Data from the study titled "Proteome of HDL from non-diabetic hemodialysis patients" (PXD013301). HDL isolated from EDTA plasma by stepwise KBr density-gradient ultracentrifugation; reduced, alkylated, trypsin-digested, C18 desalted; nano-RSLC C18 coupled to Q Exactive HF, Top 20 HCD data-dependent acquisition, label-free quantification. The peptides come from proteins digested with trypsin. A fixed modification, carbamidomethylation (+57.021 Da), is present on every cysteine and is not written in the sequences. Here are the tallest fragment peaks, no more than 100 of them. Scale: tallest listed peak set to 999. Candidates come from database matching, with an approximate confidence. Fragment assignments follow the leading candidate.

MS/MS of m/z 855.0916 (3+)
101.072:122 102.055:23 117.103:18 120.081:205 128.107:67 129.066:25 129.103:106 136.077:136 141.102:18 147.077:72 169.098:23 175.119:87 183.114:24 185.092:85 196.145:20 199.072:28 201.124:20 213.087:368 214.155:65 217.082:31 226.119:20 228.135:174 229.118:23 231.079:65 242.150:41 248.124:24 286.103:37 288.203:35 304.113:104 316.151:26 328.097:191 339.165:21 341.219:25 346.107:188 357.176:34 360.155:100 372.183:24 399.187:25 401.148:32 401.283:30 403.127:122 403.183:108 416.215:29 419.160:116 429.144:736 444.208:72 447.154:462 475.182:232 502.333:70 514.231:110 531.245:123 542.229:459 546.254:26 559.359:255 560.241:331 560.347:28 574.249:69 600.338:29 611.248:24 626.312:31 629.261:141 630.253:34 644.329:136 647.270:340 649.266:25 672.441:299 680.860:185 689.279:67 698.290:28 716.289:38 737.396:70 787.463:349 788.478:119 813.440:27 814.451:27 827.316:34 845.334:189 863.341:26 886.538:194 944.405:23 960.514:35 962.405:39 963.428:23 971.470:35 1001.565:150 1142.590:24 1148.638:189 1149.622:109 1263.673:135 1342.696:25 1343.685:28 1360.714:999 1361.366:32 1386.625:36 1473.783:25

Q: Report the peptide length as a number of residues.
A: 23 residues.

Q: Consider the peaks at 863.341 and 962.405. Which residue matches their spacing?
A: The interval measures 99.064 and matches valine (V), residue mass 99.068.

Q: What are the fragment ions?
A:
mz,ion
175.119,y1 +R
288.203,y2 +L
401.283,y3 +I
502.333,y4 +T
559.359,y5 +G
672.441,y6 +L
787.463,y7 +D
886.538,y8 +V
1001.565,y9 +D
1148.638,y10 +F
1263.673,y11 +D
1360.714,y12 +P
680.860,y12 2+
1473.783,y13 +I
737.396,y13 2+
199.072,b2 +[-17.0265]-QS
346.107,b3 +M[+15.9949]
447.154,b4 +T
560.241,b5 +L
647.270,b6 +S
863.341,b8 +SE
962.405,b9 +V
1342.696,y12-H2O
1343.685,y12-NH3
328.097,b3-H2O
429.144,b4-H2O
542.229,b5-H2O
629.261,b6-H2O
630.253,b6-NH3
716.289,b7-H2O
845.334,b8-H2O
944.405,b9-H2O
419.160,a4
183.114,internal-LS-H2O
185.092,internal-PD-CO
201.124,internal-LS
213.087,internal-PD
214.155,internal-QI-CO
217.082,internal-SE
228.135,internal-VQ
229.118,internal-EV
242.150,internal-QI
286.103,internal-SSE-H2O
304.113,internal-SSE
316.151,internal-SEV
339.165,internal-EVQ-H2O
341.219,internal-VQI
357.176,internal-EVQ
360.155,internal-PDF
403.183,internal-SSEV
444.208,internal-SEVQ
475.182,internal-PDFD
574.249,internal-PDFDV
689.279,internal-PDFDVD
101.072,imm(Q)
102.055,imm(E)
120.081,imm(F)

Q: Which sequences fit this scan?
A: [-17.0265]-QSM[+15.9949]TLSSEVQIPDFDVDLGTILR, very strong, 99%

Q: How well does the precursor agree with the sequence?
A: Since the calculated m/z is 855.0914, the error works out to +0.2 ppm.

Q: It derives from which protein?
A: Apolipoprotein B-100 (APOB, P04114), residues 1056 to 1078.